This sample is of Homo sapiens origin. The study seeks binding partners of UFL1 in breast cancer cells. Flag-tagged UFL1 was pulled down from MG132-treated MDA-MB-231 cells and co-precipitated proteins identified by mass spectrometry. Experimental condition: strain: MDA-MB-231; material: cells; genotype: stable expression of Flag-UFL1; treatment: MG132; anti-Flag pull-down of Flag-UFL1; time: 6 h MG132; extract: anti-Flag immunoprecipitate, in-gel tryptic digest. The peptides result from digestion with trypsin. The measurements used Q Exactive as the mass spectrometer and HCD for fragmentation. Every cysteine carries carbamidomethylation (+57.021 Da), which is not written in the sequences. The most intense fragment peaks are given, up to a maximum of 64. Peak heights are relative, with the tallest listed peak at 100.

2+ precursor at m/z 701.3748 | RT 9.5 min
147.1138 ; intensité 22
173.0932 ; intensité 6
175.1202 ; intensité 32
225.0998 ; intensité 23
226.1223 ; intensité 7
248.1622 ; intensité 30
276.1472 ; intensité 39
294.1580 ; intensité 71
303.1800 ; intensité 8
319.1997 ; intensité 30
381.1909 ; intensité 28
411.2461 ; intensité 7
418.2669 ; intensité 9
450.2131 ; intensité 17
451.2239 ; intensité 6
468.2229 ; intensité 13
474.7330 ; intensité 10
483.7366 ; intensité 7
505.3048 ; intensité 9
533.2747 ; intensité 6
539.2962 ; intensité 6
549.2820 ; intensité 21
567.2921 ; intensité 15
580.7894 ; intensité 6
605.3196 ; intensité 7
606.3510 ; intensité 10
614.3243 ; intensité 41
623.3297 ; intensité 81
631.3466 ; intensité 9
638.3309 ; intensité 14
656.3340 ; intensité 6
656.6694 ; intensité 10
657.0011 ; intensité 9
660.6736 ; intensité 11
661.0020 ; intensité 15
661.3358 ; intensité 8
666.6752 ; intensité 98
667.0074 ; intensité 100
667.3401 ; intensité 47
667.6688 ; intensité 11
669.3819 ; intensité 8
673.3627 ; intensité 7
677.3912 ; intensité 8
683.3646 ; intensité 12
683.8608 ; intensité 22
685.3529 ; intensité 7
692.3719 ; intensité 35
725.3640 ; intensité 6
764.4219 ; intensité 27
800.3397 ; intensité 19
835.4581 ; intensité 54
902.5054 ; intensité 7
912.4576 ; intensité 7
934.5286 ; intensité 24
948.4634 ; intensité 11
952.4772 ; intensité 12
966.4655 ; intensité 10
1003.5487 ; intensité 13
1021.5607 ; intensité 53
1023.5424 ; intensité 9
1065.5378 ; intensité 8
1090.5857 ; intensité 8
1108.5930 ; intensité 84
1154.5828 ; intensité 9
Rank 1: GVHSSVASATSVATK 99%
Mods: none; Theoretical neutral mass: 1400.7260 Da; Error: +6.5 ppm; Matched intensity: 61%; Bond coverage: 13 of 14; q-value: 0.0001; From protein: Ornithine aminotransferase, mitochondrial (OAT, P04181); Position in protein: 17-31
Identified fragments: y1 (147.11), int AT (173.09), int HS (225.10), y2 (248.16), b3-H2O (276.15), b3 (294.16), y3 (319.20), b4 (381.19), y4 (418.27), b5-H2O (450.21), b5 (468.22), b11-H2O++ (483.74), y5 (505.30), b12-H2O++ (533.27), a6 (539.30), b6-H2O (549.28), b6 (567.29), y6 (606.35), y13-H2O++ (614.32), y13++ (623.33), b7 (638.33), y7 (677.39), p-H2O++ (692.37), b8 (725.36), y8 (764.42), y9 (835.46), y10 (934.53), b11-H2O (966.47), y11-H2O (1003.55), y11 (1021.56), b12-H2O (1065.54), y12-H2O (1090.59), y12 (1108.59), b13 (1154.58)